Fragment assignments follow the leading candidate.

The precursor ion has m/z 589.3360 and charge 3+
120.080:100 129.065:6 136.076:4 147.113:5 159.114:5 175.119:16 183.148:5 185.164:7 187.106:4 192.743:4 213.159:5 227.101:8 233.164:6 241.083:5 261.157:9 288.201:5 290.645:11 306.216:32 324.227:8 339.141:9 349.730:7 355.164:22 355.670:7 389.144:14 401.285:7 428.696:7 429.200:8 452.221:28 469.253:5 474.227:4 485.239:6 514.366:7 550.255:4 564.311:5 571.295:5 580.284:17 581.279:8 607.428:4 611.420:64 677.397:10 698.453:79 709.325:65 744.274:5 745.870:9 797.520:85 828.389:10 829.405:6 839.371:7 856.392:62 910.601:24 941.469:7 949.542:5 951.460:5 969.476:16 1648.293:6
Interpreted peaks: 175.119 is y1; 288.201 is y2; 401.285 is y3; 514.366 is y4; 611.420 is y5; 306.216 is y5^2; 698.453 is y6; 349.730 is y6^2; 797.520 is y7; 910.601 is y8; 339.141 is b3; 452.221 is b4; 580.284 is b5; 290.645 is b5^2; 709.325 is b6; 355.164 is b6^2; 856.392 is b7; 428.696 is b7^2; 969.476 is b8; 485.239 is b8^2; 839.371 is b7-NH3; 951.460 is b8-H2O; 159.114 is internal VS-CO; 185.164 is internal IV-CO; 187.106 is internal VS; 213.159 is internal IV; 233.164 is internal FI-CO; 261.157 is internal FI; 324.227 is internal PIL; 120.080 is Imm-F; 429.200 is b7^2 isotope
Peptide: HSNIQEFIVSPILLR, confident, 99%
Mods: none
Chemical formula: C81H132N22O22
Precursor error: -1.4 ppm
Intensity explained: 83%
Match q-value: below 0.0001
Neutral mass: 1764.986 Da
Stretches of unproven order: H1-N3

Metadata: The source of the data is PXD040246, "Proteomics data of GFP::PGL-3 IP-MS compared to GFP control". organism=Caenorhabditis elegans. Conditions of this sample: material: embryos; treatment: heat stress (26 °C); extract: GFP-Trap immunoprecipitation. Enzyme: trypsin. MS/MS on Orbitrap Exploris 480, fragmentation by HCD.